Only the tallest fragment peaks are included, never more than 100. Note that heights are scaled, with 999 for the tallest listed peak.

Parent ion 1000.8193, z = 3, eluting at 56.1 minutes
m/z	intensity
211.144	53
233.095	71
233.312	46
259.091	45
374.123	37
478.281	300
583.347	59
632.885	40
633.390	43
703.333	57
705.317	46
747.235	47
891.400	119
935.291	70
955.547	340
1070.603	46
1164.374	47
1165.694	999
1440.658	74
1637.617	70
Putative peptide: TMLEDLGMDEDEEEVVPLPNVNSAILK
Confidence in the match: very likely, 90%
Competing matches: none in contention
PTMs: none
Intensity explained: 84%
Bond coverage: 7 of 26
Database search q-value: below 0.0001
Protein's organism: Nezara viridula
Precursor neutral mass: 2999.436 Da
Order taken from the database: T1-M2, L3-L6, G7-M8, D9-E14, P17-L18, P19-K27
Peaks accounted for: 211.144 -> int. PL, 233.095 -> b2, 259.091 -> int. EE, 478.281 -> y9 2+, 583.347 -> y11 2+, 632.885 -> y12 2+, 633.390 -> y12 2+ 13C, 703.333 -> b6, 891.400 -> b8, 955.547 -> y9, 1165.694 -> y11, 1637.617 -> b14

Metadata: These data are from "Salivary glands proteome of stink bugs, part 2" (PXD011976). Taxonomy: Nezara viridula. The proteins had been digested by trypsin. Acquisition was done on Q Exactive Plus.